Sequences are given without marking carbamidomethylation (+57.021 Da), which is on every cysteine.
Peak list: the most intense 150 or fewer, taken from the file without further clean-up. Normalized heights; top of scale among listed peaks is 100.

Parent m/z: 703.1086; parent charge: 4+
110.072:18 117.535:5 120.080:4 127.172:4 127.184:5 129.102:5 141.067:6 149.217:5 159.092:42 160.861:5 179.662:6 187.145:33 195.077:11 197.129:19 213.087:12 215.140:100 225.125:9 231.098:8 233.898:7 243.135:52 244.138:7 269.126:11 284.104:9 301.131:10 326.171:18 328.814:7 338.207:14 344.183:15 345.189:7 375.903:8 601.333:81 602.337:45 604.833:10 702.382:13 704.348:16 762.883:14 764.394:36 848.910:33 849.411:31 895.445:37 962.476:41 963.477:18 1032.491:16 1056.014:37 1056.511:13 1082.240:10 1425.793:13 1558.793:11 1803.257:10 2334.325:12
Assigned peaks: 601.333 (y6), 764.394 (y7), 895.445 (y8), 1032.491 (y9), 762.883 (y13²⁺), 848.910 (y15²⁺), 962.476 (y17²⁺), 243.135 (b2), 129.102 (y1-H2O), 225.125 (b2-H2O), 338.207 (b3-H2O), 215.140 (a2), 213.087 (int ET-H2O), 231.098 (int ET), 269.126 (int PGN), 301.131 (int WN), 326.171 (int IET-H2O), 344.183 (int IET), 110.072 (H immonium), 159.092 (W immonium), 244.138 (b2 M+1), 345.189 (int IET M+1), 602.337 (y6 M+1), 849.411 (y15²⁺ M+1)
Top candidate: ELIETLWNLGDHELLHMYPGNVSK via the M+1 peak
How sure: 0.90
Alternatives: none
Mods: none
Formula: C127H194N32O38S
Theoretical neutral mass: 2807.3953 Da
Protein match: DNA polymerase subunit gamma-2 (POLG2, Q9UHN1)
Protein positions: 298-321
Taxon: Homo sapiens

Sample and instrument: Species sampled: Homo sapiens. Enzymatic digestion was performed using trypsin. For these spectra the fragmentation method was HCD.